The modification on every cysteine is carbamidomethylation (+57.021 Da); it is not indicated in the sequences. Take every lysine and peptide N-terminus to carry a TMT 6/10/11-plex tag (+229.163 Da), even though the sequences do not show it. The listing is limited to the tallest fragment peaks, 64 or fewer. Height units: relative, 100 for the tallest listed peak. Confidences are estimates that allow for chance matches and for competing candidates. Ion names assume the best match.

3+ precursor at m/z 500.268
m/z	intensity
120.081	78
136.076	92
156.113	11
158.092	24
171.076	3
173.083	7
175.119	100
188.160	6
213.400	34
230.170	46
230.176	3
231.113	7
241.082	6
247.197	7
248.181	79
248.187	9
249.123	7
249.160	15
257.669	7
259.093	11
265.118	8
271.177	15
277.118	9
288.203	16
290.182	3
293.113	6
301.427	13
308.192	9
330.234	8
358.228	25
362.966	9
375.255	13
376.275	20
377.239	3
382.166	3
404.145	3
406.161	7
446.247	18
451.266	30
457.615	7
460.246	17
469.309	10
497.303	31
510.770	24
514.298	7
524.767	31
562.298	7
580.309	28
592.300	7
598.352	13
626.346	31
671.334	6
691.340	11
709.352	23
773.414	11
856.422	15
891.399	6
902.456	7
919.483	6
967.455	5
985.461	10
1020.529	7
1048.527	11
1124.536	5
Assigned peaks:
  120.081 imm(F)
  136.076 imm(Y)
  158.092 y1-NH3
  175.119 y1
  230.170 cleaved tag
  241.082 int(EE-H2O)
  249.123 int(EF-CO)
  257.669 b2++
  259.093 int(EE)
  265.118 int(EY-CO)
  271.177 y2-NH3
  277.118 int(EF)
  288.203 y2
  293.113 int(EY)
  330.234 a1
  358.228 b1
  406.161 int(EFE)
  451.266 y3
  460.246 b5++
  497.303 b2-NH3
  524.767 b6++
  562.298 y4-H2O
  580.309 y4
  626.346 b3-NH3
  691.340 y5-H2O
  709.352 y5
  773.414 b4-NH3
  856.422 y6
  902.456 b5-NH3
  919.483 b5
  967.455 y7-H2O
  985.461 y7
  1020.529 a6
  1048.527 b6
  1124.536 y8-NH3
Peptide: QREFEEYIR [99%]
Mods: only the fixed ones | Formula: C64[13C]4H104N17[15N]O20 | Share of listed intensity explained: 68% | Bonds covered: 8 of 8 | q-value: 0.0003 | Source protein: Transcription elongation regulator 1 (Tcerg1, Q8CGF7) | Protein positions: 1003-1011 | Protein's organism: Mus musculus | Residues whose order the peaks leave open: none

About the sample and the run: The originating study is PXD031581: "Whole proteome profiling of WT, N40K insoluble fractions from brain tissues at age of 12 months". The sample was obtained from Mus musculus. Insoluble proteome of hippocampus from 12-month-old wild-type and N40K transgenic mice (splicing-related Alzheimer's disease model) was profiled to find protein changes in insoluble fractions. Samples were TMT-multiplexed and fractionated by basic pH reverse-phase chromatography before LC-MS/MS. Recorded for this sample: run type: fraction series; material: hippocampus; time: 12 months of age; extract: RIPA-insoluble fraction (8 M urea, 2% SDS); tmt mix: wild type and N40K transgenic; fraction: 32. The protease used was trypsin. MS2 spectra: HCD, acquired on Q Exactive HF.